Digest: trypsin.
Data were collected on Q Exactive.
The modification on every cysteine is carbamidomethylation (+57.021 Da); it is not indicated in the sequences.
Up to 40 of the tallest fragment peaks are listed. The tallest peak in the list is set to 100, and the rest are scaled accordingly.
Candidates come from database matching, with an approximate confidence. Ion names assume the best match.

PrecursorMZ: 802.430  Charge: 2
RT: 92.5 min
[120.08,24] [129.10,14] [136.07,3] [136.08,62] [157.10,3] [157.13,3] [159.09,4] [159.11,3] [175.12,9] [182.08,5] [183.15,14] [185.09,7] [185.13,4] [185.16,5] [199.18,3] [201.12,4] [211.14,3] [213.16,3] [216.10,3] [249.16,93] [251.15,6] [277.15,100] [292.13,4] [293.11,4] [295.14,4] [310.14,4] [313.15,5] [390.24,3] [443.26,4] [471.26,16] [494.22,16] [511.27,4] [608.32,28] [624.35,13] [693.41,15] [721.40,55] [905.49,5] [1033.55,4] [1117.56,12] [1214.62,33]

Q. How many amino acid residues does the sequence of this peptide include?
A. It contains 13 residues.

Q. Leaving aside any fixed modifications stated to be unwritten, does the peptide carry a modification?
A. No modifications to list.

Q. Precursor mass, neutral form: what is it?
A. 1602.845 Da. Working: subtract the proton mass 1.00728 from the m/z, then multiply by 2.

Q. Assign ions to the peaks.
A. y1+ +Y = 182.08 | y2+ +Q = 310.14 | y4+ +PS = 494.22 | y9+ = 1117.56 | y10+ +P = 1214.62 | b2+ +IY = 277.15 | b3+ +I = 390.24 | y2-H2O+ = 292.13 | y2-NH3+ = 293.11 | a2+ = 249.16 | internal-PS-CO = 157.10 | internal-IP-CO = 183.15 | internal-PS = 185.09 | internal-IP = 211.14 | internal-SQ = 216.10 | internal-LH = 251.15 | internal-PSQ-H2O = 295.14 | internal-PSQ = 313.15 | internal-YIPP = 471.26 | internal-PYLH = 511.27 | internal-PPYLH = 608.32 | internal-PYLHL = 624.35 | internal-PPYLHL = 721.40 | immonium Y = 136.08

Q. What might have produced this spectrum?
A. IYIPPYLHLPSQY
Chance of being right: 99%

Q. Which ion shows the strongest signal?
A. Assignment for m/z 277.15: b2+, i.e. the first 2 residues (IY), charge 1+.